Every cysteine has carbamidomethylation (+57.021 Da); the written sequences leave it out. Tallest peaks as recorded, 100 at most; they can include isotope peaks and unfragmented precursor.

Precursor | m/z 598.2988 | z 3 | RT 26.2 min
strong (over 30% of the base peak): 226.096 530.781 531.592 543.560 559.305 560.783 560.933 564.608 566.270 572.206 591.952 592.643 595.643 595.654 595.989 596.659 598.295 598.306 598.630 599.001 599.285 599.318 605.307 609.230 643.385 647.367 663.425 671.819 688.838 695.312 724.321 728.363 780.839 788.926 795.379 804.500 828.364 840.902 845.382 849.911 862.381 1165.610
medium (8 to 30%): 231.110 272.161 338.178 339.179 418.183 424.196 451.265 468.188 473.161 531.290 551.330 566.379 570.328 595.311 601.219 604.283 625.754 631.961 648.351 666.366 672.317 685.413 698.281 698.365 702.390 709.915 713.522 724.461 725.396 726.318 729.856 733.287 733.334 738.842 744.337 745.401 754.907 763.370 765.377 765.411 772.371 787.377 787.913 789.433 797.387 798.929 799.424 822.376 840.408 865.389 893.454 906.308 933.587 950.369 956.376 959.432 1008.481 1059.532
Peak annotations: b3 = 338.18, b4 = 451.27, b9 2+ = 530.78, y14 3+ = 531.59, b10 2+ = 595.31, y6 = 604.28, b6 = 663.43, y12 2+ = 671.82, y12 2+ isotope = 672.32, y13 2+ = 728.36, y7 = 733.33, b14 2+ = 795.38, y15 2+ = 840.41, y15 2+ isotope = 840.90, y8 = 862.38
Peptide: ISHLVIMHEEGEVDGK
Confidence: 0.99
Mods: none
Theoretical neutral mass: 1791.8825 Da
Precursor mass error: -4.4 ppm
Intensity explained: 19%
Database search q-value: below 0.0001
Protein match: Vinculin (VCL, P18206)
Residues: 20-35
Neutral mass: 1791.875 Da
Termini: one end was not made by the enzyme
Residues whose order the peaks leave open: V5-I6, M7-H8, G11-D14, G15-K16

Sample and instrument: This sample is of Homo sapiens origin. Recorded for this sample: material: esophagogastric junction tissue. For digestion, trypsin was used. Data were collected on autoflex.